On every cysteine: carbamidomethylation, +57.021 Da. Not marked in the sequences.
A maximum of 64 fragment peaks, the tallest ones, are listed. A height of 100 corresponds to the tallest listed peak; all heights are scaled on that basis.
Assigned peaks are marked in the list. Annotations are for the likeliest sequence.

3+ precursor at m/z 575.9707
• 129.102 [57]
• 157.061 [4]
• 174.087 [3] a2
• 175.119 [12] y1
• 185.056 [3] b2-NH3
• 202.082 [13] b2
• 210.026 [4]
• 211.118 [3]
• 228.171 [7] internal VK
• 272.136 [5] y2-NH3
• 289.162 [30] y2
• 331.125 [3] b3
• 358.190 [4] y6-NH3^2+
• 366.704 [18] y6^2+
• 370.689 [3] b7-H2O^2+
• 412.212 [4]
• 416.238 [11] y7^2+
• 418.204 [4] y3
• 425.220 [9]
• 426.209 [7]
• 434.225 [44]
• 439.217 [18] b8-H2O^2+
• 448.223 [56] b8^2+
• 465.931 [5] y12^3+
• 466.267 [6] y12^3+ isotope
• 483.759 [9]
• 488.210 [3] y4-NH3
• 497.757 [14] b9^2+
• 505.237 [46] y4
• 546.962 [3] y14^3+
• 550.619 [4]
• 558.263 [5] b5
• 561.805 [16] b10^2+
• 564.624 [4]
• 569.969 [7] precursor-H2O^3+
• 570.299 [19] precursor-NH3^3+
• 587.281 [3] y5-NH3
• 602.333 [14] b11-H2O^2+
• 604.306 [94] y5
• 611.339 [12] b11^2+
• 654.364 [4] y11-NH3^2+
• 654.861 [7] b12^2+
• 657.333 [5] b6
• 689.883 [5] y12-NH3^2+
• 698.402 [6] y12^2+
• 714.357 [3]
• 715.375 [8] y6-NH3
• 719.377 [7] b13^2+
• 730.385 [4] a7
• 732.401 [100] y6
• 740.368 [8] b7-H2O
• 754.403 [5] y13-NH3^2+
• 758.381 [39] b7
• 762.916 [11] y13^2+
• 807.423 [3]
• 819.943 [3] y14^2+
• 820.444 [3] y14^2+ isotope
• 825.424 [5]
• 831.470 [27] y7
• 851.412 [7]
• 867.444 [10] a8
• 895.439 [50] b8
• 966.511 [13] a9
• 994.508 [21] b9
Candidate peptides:
* SNEARVTHVKVSENR (very strong)
Formula: C70H120N26O25
Intensity explained: 82%
Bonds covered: 13 of 14
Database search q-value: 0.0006
Organism: Trichoplusia ni
Termini: one end was not made by the enzyme
Order not fixed by the main ion series: A4-R5

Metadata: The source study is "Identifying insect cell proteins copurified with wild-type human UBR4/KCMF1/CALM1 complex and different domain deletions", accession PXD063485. organism=Trichoplusia ni. The sample: strain: High Five cells; material: purified recombinant human UBR4/KCMF1/CALM1 complex with copurified insect proteins; extract: HisTrap affinity and size-exclusion purification. Enzymatic digestion was performed using Asp-N. Data were collected with HCD fragmentation on Orbitrap Exploris 480.